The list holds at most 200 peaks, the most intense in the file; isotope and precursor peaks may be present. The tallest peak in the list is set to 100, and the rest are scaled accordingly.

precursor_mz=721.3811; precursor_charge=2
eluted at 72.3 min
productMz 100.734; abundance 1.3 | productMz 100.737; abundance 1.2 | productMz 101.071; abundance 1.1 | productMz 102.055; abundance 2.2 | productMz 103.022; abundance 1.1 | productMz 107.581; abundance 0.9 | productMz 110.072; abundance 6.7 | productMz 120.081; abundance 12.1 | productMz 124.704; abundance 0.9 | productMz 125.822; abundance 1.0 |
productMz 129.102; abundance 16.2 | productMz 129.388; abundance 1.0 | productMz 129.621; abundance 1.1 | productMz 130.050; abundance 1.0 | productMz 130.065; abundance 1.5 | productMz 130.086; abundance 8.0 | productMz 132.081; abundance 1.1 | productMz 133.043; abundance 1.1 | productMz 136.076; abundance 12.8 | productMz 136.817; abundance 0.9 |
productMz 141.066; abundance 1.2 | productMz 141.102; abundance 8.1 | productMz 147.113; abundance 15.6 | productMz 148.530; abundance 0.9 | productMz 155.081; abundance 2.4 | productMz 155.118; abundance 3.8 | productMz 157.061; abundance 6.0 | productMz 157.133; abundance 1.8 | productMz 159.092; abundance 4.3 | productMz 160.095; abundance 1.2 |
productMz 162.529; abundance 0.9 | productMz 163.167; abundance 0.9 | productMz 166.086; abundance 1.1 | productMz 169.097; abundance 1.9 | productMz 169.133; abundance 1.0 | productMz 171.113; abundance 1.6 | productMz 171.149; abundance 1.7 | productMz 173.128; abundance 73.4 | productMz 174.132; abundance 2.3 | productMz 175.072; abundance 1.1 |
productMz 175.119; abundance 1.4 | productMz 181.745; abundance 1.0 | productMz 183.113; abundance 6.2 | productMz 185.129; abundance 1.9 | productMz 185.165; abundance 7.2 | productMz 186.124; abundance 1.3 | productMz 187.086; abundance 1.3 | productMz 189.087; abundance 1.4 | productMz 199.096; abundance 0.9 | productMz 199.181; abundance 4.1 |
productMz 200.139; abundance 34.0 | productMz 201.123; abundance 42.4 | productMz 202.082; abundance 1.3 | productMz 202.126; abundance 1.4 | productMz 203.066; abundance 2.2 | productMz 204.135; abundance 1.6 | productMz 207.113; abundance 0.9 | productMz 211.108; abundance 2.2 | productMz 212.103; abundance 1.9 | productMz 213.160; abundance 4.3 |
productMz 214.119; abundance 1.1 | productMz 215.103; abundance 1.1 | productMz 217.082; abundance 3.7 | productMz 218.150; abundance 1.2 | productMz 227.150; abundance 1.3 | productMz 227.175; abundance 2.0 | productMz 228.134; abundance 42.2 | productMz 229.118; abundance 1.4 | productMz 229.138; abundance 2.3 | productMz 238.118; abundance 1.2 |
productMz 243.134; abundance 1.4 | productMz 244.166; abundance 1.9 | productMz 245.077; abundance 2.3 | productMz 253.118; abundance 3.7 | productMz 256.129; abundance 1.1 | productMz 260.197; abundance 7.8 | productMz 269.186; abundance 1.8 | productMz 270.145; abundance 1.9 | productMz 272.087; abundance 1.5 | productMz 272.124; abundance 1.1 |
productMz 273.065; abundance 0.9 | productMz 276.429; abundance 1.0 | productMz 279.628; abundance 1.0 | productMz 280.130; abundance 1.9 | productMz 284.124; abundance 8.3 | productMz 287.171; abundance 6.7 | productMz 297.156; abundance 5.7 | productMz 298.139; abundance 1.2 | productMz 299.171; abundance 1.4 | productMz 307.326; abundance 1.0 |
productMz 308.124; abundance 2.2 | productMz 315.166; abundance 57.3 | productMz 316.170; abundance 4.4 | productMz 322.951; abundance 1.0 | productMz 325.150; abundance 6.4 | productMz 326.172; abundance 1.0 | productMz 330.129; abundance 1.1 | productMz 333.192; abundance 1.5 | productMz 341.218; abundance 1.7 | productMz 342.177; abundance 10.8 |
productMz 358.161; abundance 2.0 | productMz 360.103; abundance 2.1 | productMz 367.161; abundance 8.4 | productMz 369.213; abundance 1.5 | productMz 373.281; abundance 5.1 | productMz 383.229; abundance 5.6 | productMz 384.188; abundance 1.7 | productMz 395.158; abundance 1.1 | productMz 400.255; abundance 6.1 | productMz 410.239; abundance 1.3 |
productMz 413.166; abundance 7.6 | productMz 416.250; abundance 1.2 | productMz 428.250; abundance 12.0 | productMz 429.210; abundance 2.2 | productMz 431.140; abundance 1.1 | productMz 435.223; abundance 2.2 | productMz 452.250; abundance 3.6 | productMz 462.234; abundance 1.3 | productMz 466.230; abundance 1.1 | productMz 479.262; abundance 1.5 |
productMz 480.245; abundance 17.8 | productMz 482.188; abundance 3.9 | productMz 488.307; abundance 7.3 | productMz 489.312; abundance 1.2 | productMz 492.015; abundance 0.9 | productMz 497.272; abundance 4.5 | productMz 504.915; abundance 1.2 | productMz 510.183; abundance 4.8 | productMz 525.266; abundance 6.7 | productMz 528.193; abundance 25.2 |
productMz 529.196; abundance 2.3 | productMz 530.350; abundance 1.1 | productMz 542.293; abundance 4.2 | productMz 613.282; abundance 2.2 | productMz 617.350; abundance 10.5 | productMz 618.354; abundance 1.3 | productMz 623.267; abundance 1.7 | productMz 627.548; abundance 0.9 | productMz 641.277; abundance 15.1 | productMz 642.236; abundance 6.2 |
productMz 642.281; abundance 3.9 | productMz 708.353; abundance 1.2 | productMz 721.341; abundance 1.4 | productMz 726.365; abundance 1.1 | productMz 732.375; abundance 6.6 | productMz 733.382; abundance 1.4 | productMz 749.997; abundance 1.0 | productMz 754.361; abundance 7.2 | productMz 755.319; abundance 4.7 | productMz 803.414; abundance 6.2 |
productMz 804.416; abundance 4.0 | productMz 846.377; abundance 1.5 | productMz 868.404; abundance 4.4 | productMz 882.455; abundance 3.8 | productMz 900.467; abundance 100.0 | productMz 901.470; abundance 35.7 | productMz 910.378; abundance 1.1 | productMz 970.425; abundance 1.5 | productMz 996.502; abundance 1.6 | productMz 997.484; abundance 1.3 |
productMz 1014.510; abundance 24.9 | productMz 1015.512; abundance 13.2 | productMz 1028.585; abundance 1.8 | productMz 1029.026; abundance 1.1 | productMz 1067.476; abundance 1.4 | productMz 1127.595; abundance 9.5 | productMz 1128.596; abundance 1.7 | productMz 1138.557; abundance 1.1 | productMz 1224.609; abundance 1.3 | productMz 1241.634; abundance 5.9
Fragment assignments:
- y1 +K, 147.113
- y2 +L, 260.197
- y3 +I, 373.281
- y4 +D, 488.307
- y5 +E, 617.350
- y6 +D, 732.375
- y7 +A, 803.414
- y8 +P, 900.467
- y9 +N, 1014.510
- y10 +L, 1127.595
- y11 +N, 1241.634
- b2 +SL, 201.123
- b3 +N, 315.166
- b4 +L, 428.250
- b5 +N, 542.293
- y1-H2O, 129.102
- y1-NH3, 130.086
- y8-H2O, 882.455
- y9-H2O, 996.502
- y9-NH3, 997.484
- y11-NH3, 1224.609
- b2-H2O, 183.113
- b3-H2O, 297.156
- b3-NH3, 298.139
- b4-H2O, 410.239
- b5-NH3, 525.266
- a2, 173.128
- a3, 287.171
- a4, 400.255
- int. PA-CO, 141.102
- int. PA, 169.097
- int. IL-CO, 199.181
- int. LN-CO, 200.139
- int. NP, 212.103
- int. DE-CO, 217.082
- int. IL, 227.175
- int. LN, 228.134
- int. DI, 229.118
- int. DE, 245.077
- int. PAD, 284.124
- int. LNL, 341.218
- int. NLN, 342.177
- int. EDI, 358.161
- int. DED, 360.103
- int. PADE, 413.166
- int. ADED, 431.140
- int. PADED, 528.193
- int. PADEDI, 641.277
- imm(E), 102.055
- a2 iso1, 174.132
- b2 iso1, 202.126
- int. LN iso1, 229.138
- b3 iso1, 316.170
- y4 iso1, 489.312
- int. PADED iso1, 529.196
- y5 iso1, 618.354
- int. PADEDI iso1, 642.281
- y6 iso1, 733.382
- y7 iso1, 804.416
- y8 iso1, 901.470
- y9 iso1, 1015.512
- y10 iso1, 1128.596
Call: SLNLNPADEDILK (firm)
Modified residues: none; Molecular formula: C62H104N16O23; Explained intensity: 74%; Bond coverage: 11 of 12; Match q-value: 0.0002

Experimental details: Protease for the digest: trypsin. Measurements were performed with Q Exactive as the instrument.